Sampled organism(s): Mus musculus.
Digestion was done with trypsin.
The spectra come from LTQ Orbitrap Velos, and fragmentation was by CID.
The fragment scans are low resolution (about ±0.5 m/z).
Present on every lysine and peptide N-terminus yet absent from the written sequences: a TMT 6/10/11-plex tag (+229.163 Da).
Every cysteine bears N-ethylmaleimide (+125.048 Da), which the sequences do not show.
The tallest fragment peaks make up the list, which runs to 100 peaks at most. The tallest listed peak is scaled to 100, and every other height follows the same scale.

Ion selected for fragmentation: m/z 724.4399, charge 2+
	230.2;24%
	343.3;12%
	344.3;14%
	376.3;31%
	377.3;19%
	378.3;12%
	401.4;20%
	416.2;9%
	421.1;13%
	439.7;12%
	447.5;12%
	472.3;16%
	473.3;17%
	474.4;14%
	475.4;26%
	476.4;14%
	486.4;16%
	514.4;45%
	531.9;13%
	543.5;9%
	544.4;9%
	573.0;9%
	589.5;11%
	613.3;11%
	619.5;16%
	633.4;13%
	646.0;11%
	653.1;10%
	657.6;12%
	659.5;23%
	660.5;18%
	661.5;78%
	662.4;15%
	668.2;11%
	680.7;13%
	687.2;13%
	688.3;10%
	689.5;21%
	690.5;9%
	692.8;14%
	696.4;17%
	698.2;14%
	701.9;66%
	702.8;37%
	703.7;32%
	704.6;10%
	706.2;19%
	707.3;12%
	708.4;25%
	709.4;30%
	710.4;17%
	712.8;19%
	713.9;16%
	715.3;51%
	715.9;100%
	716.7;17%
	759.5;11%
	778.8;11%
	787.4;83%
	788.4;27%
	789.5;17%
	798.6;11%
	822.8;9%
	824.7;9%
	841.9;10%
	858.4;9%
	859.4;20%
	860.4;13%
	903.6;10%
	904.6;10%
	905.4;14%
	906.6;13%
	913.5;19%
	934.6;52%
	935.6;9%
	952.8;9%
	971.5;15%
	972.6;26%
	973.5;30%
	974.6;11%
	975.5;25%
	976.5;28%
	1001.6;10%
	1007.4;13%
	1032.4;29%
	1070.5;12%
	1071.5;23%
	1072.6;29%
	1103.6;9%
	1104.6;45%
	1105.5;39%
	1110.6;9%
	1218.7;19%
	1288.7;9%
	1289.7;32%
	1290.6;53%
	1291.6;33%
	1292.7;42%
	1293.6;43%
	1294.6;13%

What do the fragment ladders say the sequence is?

Precursor m/z = 724.4399, charge = 2+, neutral mass = 1446.865 Da.

The y ions, taken from the C-terminus, build up from water plus a proton (19.018):
y1 376.3: +357.3 = K(+229.16)
y2 447.5: +71.2 = A
y4 619.5: +172.0 = maybe A + T, or D + G; order not shown
y6 787.4: +167.9 = maybe A + P; order not shown
y7 934.6: +147.2 = F
y9 1104.6: +170.0 = maybe A + V, or G + L/I; order not shown
Taking the last y ion from MH+ leaves 343.3 = N with the terminal +229.16

The b series is read from the N-terminus and starts from a proton (1.007):
b1 344.3: +343.3 = N with the terminal +229.16
b2 401.4: +57.1 = G
b3 514.4: +113.0 = L/I
b4 661.5: +147.1 = F
b? 1001.6: +340.1 = an open gap
b? 1072.6: +71.0 = A
From the final b ion to the full peptide (MH+, water subtracted): 357.3 = K(+229.16)

Reading, N- to C-terminus: NGLF[gap 167.9][gap 172.0]AK (unresolved stretches are given as masses). L = Leu or Ile.

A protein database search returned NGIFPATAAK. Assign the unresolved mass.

167.9 Da is PA, whose residues add up to 168.090.
172.0 Da is TA, whose residues add up to 172.085.
Peptide mass: 1446.860 Da (calculated).

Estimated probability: 0.99
Interpreted peaks: parent-H2O(2+) = 715.9; y6 = 787.4; b4 = 661.5; y7 = 934.6; y9 = 1104.6; b3 = 514.4; y9 iso1 = 1105.5; y1 = 376.3; b9 = 1072.6; y6 iso1 = 788.4; b2 = 401.4; b7-NH3 = 913.5; a3 = 486.4; y4 = 619.5; b4 iso1 = 662.4; b1 = 344.3; a4 = 633.4; y2 = 447.5; b8 = 1001.6; y7 iso1 = 935.6